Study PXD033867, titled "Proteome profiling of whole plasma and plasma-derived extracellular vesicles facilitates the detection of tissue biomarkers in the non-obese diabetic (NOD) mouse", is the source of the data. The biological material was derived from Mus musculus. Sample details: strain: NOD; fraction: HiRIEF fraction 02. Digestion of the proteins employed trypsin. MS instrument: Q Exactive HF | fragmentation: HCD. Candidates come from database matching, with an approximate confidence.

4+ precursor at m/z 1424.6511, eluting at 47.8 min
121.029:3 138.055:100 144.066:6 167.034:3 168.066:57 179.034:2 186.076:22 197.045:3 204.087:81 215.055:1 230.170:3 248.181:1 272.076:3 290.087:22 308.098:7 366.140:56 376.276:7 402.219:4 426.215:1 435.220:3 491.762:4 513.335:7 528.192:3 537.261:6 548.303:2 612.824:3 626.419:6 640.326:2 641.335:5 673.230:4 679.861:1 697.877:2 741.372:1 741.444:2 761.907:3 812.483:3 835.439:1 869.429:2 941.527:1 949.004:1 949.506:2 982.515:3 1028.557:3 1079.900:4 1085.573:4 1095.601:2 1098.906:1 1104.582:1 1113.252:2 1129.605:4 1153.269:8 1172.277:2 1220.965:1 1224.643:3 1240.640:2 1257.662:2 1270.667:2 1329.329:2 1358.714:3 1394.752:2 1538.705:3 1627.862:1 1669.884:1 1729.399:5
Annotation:
* 376.276 = y1 +K(+229.16)
* 513.335 = y2 +H
* 626.419 = y3 +I
* 741.444 = y4 +D
* 812.483 = y5 +A
* 941.527 = y6 +E
* 1028.557 = y7 +S
* 1129.605 = y8 +T
* 1257.662 = y9 +Q
* 1358.714 = y10 +T
* 679.861 = y10^2
* 402.219 = b2 +(+229.16)-GD
* 640.326 = b4 +TH
* 741.372 = b5 +T
* 869.429 = b6 +Q
* 435.220 = b6^2
* 982.515 = b7 +I
* 491.762 = b7^2
* 1095.601 = b8 +L
* 548.303 = b8^2
* 1224.643 = b9 +E
* 612.824 = b9^2
* 641.335 = b10^2 +G
* 1394.752 = b11 +L
* 697.877 = b11^2
* 761.907 = b12^2 +Q
* 1669.884 = b13 +F
* 835.439 = b13^2
* 949.004 = b15^2 +NL
* 1240.640 = y9-NH3
* 426.215 = b6-H2O^2
* 138.055 = HexNAc fragment
* 144.066 = HexNAc fragment
* 168.066 = HexNAc-2H2O
* 186.076 = HexNAc-H2O
* 204.087 = HexNAc
* 290.087 = NeuGc-H2O
* 308.098 = NeuGc
* 366.140 = HexHexNAc
* 528.192 = Hex2HexNAc
* 1085.573 = Y0^3
* 1153.269 = Y1^3
* 1220.965 = Y2^3
* 1627.862 = Y0^2
* 1729.399 = Y1^2
* 230.170 = cleaved tag
* 949.506 = b15^2+i
Candidate sequences:
1) (+229.16)-GDTHTQILEGLQFN(+2439.84)LTQTSEADIHK(+229.16) via the M+1 peak	0.90
Modified residues: a TMT 6/10/11-plex tag on the N-terminus, an N-glycan of composition HexNAc5Hex5NeuGc2 on N14 and a TMT 6/10/11-plex tag on K25
Monoisotopic mass: 5693.5401 Da
Intensity explained: 92%
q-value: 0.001
Neutral mass: 5694.575 Da (M+1 peak)
Order not fixed by the main ion series: G1-D2, T3-H4, N14-L15